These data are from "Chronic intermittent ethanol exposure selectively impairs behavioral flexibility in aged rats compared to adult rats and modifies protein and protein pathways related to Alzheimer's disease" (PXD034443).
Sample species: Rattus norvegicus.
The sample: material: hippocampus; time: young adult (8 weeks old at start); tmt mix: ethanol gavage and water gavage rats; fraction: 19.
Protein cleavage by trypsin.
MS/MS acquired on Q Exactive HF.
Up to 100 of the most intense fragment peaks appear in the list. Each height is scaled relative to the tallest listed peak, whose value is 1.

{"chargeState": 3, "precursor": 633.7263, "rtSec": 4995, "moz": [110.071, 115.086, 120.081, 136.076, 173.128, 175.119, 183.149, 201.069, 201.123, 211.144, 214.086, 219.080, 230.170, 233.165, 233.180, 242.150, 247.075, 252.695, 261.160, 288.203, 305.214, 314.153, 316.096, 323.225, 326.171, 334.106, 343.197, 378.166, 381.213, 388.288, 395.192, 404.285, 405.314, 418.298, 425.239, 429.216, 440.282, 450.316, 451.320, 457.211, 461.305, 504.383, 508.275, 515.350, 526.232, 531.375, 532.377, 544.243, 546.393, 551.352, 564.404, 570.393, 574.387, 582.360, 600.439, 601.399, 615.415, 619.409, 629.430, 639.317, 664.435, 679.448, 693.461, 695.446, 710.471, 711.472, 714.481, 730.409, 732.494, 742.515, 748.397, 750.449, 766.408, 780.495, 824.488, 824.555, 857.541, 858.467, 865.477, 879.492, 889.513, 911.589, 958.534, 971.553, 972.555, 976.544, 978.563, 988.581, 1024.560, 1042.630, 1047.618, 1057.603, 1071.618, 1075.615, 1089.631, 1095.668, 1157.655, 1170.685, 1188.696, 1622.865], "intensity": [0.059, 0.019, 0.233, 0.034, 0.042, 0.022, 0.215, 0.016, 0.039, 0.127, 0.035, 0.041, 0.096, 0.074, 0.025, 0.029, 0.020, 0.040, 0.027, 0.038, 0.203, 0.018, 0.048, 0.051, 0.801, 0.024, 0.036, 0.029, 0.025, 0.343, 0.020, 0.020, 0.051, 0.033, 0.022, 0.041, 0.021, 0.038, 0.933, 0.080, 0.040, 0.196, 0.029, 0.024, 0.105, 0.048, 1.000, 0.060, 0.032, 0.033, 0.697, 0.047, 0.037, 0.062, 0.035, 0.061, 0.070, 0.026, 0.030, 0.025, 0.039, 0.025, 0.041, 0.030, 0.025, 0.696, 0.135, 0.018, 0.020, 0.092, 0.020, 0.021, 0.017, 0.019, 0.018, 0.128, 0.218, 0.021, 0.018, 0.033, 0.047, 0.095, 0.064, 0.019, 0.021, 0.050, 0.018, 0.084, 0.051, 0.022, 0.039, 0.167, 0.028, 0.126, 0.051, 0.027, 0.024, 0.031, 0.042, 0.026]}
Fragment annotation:
y_1	451.32
y_2	564.40
y_3	711.47
y_4	824.56
y_5	911.59
y_6	1042.63
y_7	1157.66
b_2	532.38
b_3	629.43
b_4	742.52
b_5	857.54
b_6	988.58
b_7	1075.62
b_8	1188.70
y_2-H2O	546.39
y_3-H2O	693.46
b_2-NH3	515.35
b_6-NH3	971.55
b_7-H2O	1057.60
b_8-H2O	1170.69
a_1	405.31
a_2	504.38
a_7	1047.62
int(SL-CO)	173.13
int(PL-CO)	183.15
int(MS-H2O)	201.07
int(SL)	201.12
int(PL)	211.14
int(MS)	219.08
int(LF-CO)	233.17
int(DM)	247.08
int(LF)	261.16
int(DMS-H2O)	316.10
int(PLD)	326.17
int(DMS)	334.11
int(VPLD)	425.24
int(PLDM)	457.21
int(PLDMS)	544.24
imm(F)	120.08
whole tag	305.21
b_6-NH3 isotope	972.56
Sequences that fit:
#1 K(+304.21)VPLDMSLFLK(+304.21) (0.98)
PTMs: a TMTpro tag on K1 and a TMTpro tag on K11 | Molecular formula: C77[13C]14H153N15[15N]4O21S | Monoisotopic mass: 1898.1560 Da | Precursor mass error: +0.6 ppm | Backbone bonds with an ion: 9 of 10 | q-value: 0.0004 | Neutral mass: 1898.157 Da | Order not fixed by the main ion series: K1-V2